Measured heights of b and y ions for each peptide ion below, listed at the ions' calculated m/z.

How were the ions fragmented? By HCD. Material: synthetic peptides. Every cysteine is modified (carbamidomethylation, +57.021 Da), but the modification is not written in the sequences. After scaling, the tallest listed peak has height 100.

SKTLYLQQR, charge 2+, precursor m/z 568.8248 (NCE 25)
<peaks>
	mz 962.531 intensity 1 (b8+)
	mz 921.515 intensity 91 (y7+)
	mz 834.472 intensity 1 (b7+)
	mz 820.468 intensity 36 (y6+)
	mz 707.383 intensity 50 (y5+)
	mz 706.413 intensity 5 (b6+)
	mz 593.329 intensity 10 (b5+)
	mz 544.320 intensity 35 (y4+)
	mz 525.309 intensity 12 (y8++)
	mz 461.261 intensity 2 (y7++)
	mz 431.236 intensity 18 (y3+)
	mz 430.266 intensity 16 (b4+)
	mz 317.182 intensity 22 (b3+)
	mz 303.178 intensity 7 (y2+)
	mz 216.134 intensity 100 (b2+)
	mz 175.119 intensity 5 (y1+)
</peaks>

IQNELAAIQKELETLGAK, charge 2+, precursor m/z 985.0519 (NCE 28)
<peaks>
	mz 1371.784 intensity 100 (y13+)
	mz 1300.747 intensity 100 (y12+)
	mz 1229.710 intensity 67 (y11+)
	mz 1116.626 intensity 100 (y10+)
	mz 988.567 intensity 67 (y9+)
	mz 928.510 intensity 33 (y17++)
	mz 864.481 intensity 100 (y16++)
	mz 860.472 intensity 33 (y8+)
	mz 740.394 intensity 33 (b7+)
	mz 489.303 intensity 33 (y5+)
	mz 485.235 intensity 67 (b4+)
	mz 275.171 intensity 67 (y3+)
	mz 242.150 intensity 67 (b2+)
</peaks>

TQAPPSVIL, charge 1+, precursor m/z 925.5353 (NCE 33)
<peaks>
	mz 794.441 intensity 2 (b8+)
	mz 696.429 intensity 3 (y7+)
	mz 681.357 intensity 8 (b7+)
	mz 625.392 intensity 100 (y6+)
	mz 528.339 intensity 8 (y5+)
	mz 398.203 intensity 1 (b4+)
	mz 301.151 intensity 5 (b3+)
	mz 245.186 intensity 2 (y2+)
	mz 230.114 intensity 7 (b2+)
</peaks>